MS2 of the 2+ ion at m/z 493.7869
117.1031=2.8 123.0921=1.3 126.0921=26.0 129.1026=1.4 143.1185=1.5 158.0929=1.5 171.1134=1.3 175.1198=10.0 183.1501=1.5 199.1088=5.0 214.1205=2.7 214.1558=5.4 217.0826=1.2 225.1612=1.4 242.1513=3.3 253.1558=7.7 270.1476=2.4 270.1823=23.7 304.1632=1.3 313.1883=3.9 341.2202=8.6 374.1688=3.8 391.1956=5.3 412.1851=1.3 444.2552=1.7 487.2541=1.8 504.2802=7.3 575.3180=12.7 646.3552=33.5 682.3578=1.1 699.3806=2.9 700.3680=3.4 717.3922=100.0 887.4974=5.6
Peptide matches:
  VK(+42.01)AAALSER (confidence 50%)
  (+42.01)-VKAAALSER (confidence 50%)
Species: Homo sapiens; Observed mass: 985.559 Da
Ions assigned (top candidate): 126.0921 immonium K(ac)-17 | 143.1185 immonium K(ac) | 158.0929 y1-17 | 175.1198 y1 | 214.1205 int AAA | 217.0826 int SE | 242.1513 b5^2 | 253.1558 b2-17 | 270.1823 b2 | 304.1632 y2 | 313.1883 int K(+42.01)AA | 341.2202 b3 | 374.1688 y3-17 | 391.1956 y3 | 444.2552 y8^2 | 487.2541 y4-17 | 504.2802 y4 | 575.3180 y5 | 646.3552 y6 | 699.3806 y7-18 | 700.3680 y7-17 | 717.3922 y7 | 887.4974 y8

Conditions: The sample derives from Homo sapiens. Cleaved with trypsin. Dissociation method: HCD.